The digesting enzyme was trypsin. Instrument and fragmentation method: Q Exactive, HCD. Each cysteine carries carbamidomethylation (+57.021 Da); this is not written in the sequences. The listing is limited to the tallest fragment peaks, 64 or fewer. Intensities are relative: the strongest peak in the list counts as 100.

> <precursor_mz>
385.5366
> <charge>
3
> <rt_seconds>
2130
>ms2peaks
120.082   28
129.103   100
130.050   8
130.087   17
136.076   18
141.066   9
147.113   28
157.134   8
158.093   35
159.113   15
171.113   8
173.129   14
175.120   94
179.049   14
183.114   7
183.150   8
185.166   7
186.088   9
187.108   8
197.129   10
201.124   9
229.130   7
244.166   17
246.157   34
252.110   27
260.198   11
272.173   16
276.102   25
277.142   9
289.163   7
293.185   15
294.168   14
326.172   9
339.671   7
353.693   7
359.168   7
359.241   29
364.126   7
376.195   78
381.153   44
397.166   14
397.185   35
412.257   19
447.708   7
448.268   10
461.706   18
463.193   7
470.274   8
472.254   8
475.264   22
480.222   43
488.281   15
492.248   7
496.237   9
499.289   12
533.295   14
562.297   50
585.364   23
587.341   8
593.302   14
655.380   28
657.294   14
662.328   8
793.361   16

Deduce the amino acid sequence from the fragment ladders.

At charge 3+, a precursor m/z of 385.5366 gives a neutral mass of 1153.588 Da.

y-ion ladder, read starting at the C-terminus, from H2O plus a proton (19.018):
y1 175.120: +156.102 = R
y2 289.163: +114.043 = N
y3 376.195: +87.032 = S
y4 475.264: +99.069 = V
y5 562.297: +87.033 = S
Interval from the last y ion to the full peptide (MH+): 592.30 = residues left unassigned

The b-ion series, read from the N-terminus, with a start of 1.007 (one proton):
b2 252.110: +251.103 = a mass that would fit H + N
b3 381.153: +129.043 = E
b4 480.222: +99.069 = V
b5 593.302: +113.080 = L/I

Result: [251.103]EVLSVSNR, incomplete where a mass is shown. Each L may be isoleucine.

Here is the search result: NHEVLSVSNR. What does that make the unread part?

NH weighs 251.102, for the gap of 251.103.
Its calculated mass is 1153.584 Da, and the precursor gives 1153.588.

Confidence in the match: very strong
Fragment annotation: 175.12 is y1 | 376.20 is y3 | 562.30 is y5 | 381.15 is b3 | 480.22 is b4 | 158.09 is y1-NH3 | 252.11 is b2 | 475.26 is y4 | 593.30 is b5 | 662.33 is b6-H2O | 229.13 is y4-H2O²⁺ | 463.19 is b4-NH3 | 359.17 is y3-NH3 | 289.16 is y2 | 364.13 is b3-NH3